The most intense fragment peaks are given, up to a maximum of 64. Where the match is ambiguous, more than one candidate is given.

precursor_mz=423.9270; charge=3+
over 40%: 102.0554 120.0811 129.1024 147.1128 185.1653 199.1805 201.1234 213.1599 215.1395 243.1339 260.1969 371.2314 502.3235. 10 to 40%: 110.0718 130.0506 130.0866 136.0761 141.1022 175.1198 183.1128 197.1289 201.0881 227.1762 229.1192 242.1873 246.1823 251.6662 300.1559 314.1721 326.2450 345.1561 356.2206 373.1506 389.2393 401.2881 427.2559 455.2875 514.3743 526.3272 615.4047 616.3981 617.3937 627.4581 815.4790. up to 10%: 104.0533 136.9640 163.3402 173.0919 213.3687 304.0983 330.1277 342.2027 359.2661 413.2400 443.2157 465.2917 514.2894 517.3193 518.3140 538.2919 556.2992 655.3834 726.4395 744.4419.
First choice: VLLEAELLELK
Match confidence: 50%
Alternatives: VLLEAEILELK - 50%
The sequence fits with Ile and with Leu.
Precursor neutral mass: 1268.759 Da
Peak identities for the first candidate: 147.1128 y1, 260.1969 y2, 389.2393 y3, 502.3235 y4, 251.6662 y4^2, 615.4047 y5, 744.4419 y6, 815.4790 y7, 213.1599 b2, 326.2450 b3, 455.2875 b4, 526.3272 b5, 129.1024 y1-H2O, 130.0866 y1-NH3, 242.1873 y2-H2O, 371.2314 y3-H2O, 726.4395 y6-H2O, 185.1653 a2, 314.1721 LEA internal, 330.1277 EAE internal, 356.2206 LLE internal, 427.2559 LLEA internal, 443.2157 LEAE internal, 102.0554 imm. E

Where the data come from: Source species: Maribacter sp. MAR_2009_72. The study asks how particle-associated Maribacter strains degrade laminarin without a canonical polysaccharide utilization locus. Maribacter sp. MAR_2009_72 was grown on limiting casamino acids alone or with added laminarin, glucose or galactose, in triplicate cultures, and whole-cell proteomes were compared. The sample: strain: MAR_2009_72 (DSM 29384); material: cells; medium: HaHa_100V with 0.3 g/L casamino acids; treatment: galactose; dose: 2 g/L; time: harvest at OD600 0.25. The proteins were cleaved with trypsin. The fragmentation method was HCD, and the measurements were made on Q Exactive HF.